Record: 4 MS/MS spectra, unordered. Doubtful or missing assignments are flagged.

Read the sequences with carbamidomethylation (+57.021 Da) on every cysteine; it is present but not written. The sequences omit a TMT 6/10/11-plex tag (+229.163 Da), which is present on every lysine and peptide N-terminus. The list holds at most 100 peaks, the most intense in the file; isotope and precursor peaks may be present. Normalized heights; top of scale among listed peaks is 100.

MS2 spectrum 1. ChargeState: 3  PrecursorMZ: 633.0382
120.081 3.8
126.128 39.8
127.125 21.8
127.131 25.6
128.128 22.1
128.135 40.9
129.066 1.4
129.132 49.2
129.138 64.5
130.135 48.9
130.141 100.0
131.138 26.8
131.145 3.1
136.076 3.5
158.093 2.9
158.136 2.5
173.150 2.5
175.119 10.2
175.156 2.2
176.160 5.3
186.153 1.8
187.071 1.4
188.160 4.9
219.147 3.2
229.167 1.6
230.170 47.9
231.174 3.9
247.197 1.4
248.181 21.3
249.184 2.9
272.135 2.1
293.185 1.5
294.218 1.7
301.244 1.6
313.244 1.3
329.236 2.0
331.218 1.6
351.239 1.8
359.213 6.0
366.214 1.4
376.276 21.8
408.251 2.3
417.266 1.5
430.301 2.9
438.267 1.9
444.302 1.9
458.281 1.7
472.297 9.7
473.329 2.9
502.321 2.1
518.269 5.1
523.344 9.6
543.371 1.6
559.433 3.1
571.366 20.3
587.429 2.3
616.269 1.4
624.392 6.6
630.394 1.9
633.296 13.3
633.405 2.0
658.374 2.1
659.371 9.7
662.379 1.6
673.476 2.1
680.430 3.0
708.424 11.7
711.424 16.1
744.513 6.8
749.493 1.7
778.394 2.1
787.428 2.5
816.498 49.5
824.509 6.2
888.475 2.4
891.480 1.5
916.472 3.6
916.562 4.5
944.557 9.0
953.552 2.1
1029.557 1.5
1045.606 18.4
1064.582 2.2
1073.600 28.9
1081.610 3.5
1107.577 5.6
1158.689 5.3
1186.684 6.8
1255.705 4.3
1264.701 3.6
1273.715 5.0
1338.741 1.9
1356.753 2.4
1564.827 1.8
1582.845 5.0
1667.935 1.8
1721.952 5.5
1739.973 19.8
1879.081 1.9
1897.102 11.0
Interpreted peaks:
376.276 y1
587.429 b1
294.218 b1 2+
916.562 b4
1045.606 b5
1158.689 b6
1255.705 b7
559.433 a1
1897.102 precursor
230.170 tag ion
126.128 reporter
127.125 reporter
127.131 reporter
128.128 reporter
128.135 reporter
129.132 reporter
129.138 reporter
130.135 reporter
130.141 reporter
131.138 reporter
131.145 reporter
231.174 tag ion M+1
Candidate peptides:
- KAEEELPEHK: very low
Neutral mass: 1896.093 Da

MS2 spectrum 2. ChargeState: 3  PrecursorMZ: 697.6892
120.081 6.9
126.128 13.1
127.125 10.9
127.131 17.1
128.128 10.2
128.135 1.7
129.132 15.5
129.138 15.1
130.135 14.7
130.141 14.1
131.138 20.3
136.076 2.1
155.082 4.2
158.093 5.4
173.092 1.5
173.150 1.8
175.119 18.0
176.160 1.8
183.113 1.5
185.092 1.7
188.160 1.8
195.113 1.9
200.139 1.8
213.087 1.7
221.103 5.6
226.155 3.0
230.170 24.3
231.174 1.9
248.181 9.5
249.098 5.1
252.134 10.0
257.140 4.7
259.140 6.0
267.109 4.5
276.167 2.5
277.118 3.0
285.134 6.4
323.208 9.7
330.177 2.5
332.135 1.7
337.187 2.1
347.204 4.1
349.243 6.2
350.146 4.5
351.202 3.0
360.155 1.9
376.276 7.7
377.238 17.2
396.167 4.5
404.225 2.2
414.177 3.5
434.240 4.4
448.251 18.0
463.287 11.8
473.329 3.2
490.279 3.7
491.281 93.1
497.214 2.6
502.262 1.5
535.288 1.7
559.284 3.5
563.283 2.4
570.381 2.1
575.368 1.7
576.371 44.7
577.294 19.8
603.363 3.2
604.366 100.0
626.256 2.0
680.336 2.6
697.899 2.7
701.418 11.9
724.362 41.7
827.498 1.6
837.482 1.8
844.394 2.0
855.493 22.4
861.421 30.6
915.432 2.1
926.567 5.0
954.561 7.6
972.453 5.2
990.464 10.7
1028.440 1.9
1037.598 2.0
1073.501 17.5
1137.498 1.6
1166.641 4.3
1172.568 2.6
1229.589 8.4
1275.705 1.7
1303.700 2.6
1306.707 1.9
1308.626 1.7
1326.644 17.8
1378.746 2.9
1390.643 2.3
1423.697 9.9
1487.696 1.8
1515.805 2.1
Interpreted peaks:
175.119 y1
276.167 y2
347.204 y3
448.251 y4
577.294 y5
724.362 y6
861.421 y7
990.464 y8
1137.498 y9
1390.643 y12
1487.696 y13
377.238 b1
491.281 b2
604.366 b3
701.418 b4
855.493 b6
954.561 b7
158.093 y1-NH3
259.140 y2-NH3
330.177 y3-NH3
559.284 y5-H2O
844.394 y7-NH3
972.453 y8-H2O
1073.501 y9-CH4SO
1172.568 y10-CH4SO
1229.589 y11-CH4SO
1326.644 y12-CH4SO
1423.697 y13-CH4SO
837.482 b6-H2O
1037.598 b8-CH4SO
1166.641 b9-CH4SO
1303.700 b10-CH4SO
349.243 a1
463.287 a2
576.371 a3
827.498 a6
926.567 a7
155.082 int. PG
173.092 int. TA
195.113 int. PP
249.098 int. EH-H2O
252.134 int. PPG
257.140 int. HF-CO
267.109 int. EH
277.118 int. FE
285.134 int. HF
351.202 int. PPGV
396.167 int. EHF-H2O
414.177 int. EHF
120.081 immonium F
230.170 tag ion
126.128 reporter
127.125 reporter
127.131 reporter
128.128 reporter
128.135 reporter
129.132 reporter
129.138 reporter
130.135 reporter
130.141 reporter
131.138 reporter
231.174 tag ion M+1
Candidate peptides:
- FNLPPGVM(+15.99)EHFETATR: very high
Calculated mass: 2090.0458 Da
Mass error: -0.0 ppm
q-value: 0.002
Neutral mass: 2090.046 Da

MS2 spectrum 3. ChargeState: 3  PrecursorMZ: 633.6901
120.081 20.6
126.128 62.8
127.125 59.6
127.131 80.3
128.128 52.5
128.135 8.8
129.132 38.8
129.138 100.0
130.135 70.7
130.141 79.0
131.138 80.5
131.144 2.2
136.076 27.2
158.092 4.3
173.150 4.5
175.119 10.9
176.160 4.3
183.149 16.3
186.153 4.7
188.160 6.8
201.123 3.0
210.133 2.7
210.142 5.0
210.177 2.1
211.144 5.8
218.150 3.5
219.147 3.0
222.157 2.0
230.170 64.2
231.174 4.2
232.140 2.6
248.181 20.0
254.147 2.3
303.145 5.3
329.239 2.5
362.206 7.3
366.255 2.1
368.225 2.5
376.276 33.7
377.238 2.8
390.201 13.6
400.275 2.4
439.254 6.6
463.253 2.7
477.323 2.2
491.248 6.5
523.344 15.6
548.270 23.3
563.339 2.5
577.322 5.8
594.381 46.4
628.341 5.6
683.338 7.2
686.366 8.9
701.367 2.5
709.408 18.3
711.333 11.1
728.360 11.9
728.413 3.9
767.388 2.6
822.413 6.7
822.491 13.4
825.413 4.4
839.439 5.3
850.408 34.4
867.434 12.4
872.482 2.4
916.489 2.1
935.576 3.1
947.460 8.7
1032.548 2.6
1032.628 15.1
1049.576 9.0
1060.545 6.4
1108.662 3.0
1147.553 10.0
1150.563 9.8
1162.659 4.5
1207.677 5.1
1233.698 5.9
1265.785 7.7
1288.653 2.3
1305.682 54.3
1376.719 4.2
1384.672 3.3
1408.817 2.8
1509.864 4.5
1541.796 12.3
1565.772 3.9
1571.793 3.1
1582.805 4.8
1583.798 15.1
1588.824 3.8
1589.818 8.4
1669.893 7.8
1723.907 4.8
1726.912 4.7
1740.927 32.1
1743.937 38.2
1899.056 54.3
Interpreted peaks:
376.276 y1
523.344 y2
594.381 y3
709.408 y4
822.491 y5
935.576 y6
1032.628 y7
1408.817 y10
1509.864 y11
390.201 b1
491.248 b2
548.270 b3
711.333 b4
867.434 b5
1305.682 b9
1376.719 b10
850.408 b5-NH3
947.460 b6-NH3
1060.545 b7-NH3
1288.653 b9-NH3
362.206 a1
463.253 a2
683.338 a4
839.439 a5
1899.056 precursor
183.149 int. PI-CO
211.144 int. PI
439.254 int. PILD
120.081 immonium F
136.076 immonium Y
230.170 tag ion
126.128 reporter
127.125 reporter
127.131 reporter
128.128 reporter
128.135 reporter
129.132 reporter
129.138 reporter
130.135 reporter
130.141 reporter
131.138 reporter
131.144 reporter
231.174 tag ion M+1
Candidate peptides:
- CTGYRPILDAFK: very high
Calculated mass: 1898.0490 Da
Mass error: -0.3 ppm
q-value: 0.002
Neutral mass: 1898.048 Da

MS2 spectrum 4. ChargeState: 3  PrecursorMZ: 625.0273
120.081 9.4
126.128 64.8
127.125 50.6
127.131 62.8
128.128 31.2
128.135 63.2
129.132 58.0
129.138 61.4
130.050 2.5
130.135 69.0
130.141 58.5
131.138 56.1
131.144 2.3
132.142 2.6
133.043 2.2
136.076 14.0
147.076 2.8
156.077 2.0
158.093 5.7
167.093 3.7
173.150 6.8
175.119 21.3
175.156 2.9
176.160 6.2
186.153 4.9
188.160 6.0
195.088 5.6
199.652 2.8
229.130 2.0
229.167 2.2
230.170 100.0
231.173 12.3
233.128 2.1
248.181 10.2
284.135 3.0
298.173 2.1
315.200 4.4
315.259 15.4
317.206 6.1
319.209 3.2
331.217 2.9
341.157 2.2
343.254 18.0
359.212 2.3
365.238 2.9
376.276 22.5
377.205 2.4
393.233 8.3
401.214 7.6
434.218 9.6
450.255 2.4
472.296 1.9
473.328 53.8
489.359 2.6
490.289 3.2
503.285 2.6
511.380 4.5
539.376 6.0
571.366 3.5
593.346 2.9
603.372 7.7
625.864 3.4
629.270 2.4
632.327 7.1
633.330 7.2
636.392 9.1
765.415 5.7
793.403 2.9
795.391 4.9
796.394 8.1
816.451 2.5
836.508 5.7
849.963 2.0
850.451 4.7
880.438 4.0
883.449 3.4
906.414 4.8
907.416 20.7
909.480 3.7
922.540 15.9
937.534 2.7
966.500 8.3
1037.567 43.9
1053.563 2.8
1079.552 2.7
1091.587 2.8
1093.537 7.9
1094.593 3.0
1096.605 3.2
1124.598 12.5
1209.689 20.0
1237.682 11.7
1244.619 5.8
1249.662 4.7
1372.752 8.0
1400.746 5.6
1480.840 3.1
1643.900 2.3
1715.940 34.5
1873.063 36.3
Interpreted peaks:
376.276 y1
473.328 y2
636.392 y3
836.508 y5
1480.840 y9
393.233 b1
1037.567 b5
1124.598 b6
1237.682 b7
1400.746 b8
365.238 a1
1096.605 a6
1209.689 a7
1372.752 a8
1873.063 precursor
136.076 immonium Y
230.170 tag ion
126.128 reporter
127.125 reporter
127.131 reporter
128.128 reporter
128.135 reporter
129.132 reporter
129.138 reporter
130.135 reporter
130.141 reporter
131.138 reporter
131.144 reporter
132.142 reporter M+1
231.173 tag ion M+1
Candidate peptides:
- YDKDGSLYPK: moderate
Neutral mass: 1872.060 Da

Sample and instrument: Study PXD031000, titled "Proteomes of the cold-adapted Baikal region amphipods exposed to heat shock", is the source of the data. enzyme=trypsin. Data were collected on Q Exactive. The peak lists were processed by MaxQuant, which moves fragments of known charge to their 1+ m/z.